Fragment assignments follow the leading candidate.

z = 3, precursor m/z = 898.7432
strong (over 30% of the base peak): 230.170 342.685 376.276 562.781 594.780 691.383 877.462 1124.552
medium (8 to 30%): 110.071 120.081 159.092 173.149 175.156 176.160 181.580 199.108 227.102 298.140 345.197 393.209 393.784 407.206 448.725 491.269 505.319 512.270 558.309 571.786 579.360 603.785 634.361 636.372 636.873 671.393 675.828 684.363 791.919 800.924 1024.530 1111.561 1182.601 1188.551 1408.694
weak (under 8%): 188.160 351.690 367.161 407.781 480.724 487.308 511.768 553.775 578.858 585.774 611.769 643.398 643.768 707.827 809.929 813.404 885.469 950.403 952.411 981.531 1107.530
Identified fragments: 376.276 [y1], 505.319 [y2], 634.361 [y3], 691.383 [y4], 877.462 [y5], 1024.530 [y6], 1111.561 [y7], 1182.601 [y8], 1408.694 [y10], 643.768 [b8^2+], 487.308 [y2-H2O], 684.363 [b4-H3PO4], 342.685 [b4-H3PO4^2+], 813.404 [b5-H3PO4], 407.206 [b5-H3PO4^2+], 480.724 [b6-H3PO4^2+], 1188.551 [b8-H3PO4], 594.780 [b8-H3PO4^2+], 707.827 [b10-H3PO4^2+], 298.140 [int PEA], 120.081 [imm. F], 159.092 [imm. W], 230.170 [whole tag]
Putative IDs: {"[+229.1629]-S[+79.9663]RNDEM[+15.9949]LDPEASFWGEEK[+229.1629]": "99%"}
PTMs: a TMT 6/10/11-plex tag on the N-terminus, phosphorylation on S1, oxidation on M6 and a TMT 6/10/11-plex tag on K18
Molecular formula: C107[13C]8H175N26[15N]2O42PS
Calculated monoisotopic mass: 2693.2086 Da
Error: -0.3 ppm
Intensity explained: 50%
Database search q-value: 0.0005
Source protein: Apical membrane antigen 1 (PF3D7_1133400, Q7KQK5)
Protein positions: 590-607
Species: Plasmodium falciparum
Residues the ladder does not order: S1-D8, P9-E10

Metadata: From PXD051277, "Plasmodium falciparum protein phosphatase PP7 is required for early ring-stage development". The sample derives from Plasmodium falciparum 3D7. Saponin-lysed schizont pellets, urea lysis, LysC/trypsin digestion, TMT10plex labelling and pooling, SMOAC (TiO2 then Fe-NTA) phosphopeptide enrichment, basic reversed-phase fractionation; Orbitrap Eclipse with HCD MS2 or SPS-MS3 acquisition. The sample: strain: 3D7 DiCre PP7-HA:loxP; material: schizonts (saponin-lysed parasite pellet); medium: RPMI 1640 with Albumax II in human erythrocytes; extract: SMOAC phosphopeptide enrichment, basic reversed-phase fractionation; tmt channels: vehicle (DMSO) vs rapamycin-induced PP7 disruption, 5 each; fraction: fraction 4. Digestion enzyme: trypsin. Fragmentation was carried out by HCD, with Orbitrap Eclipse as the instrument.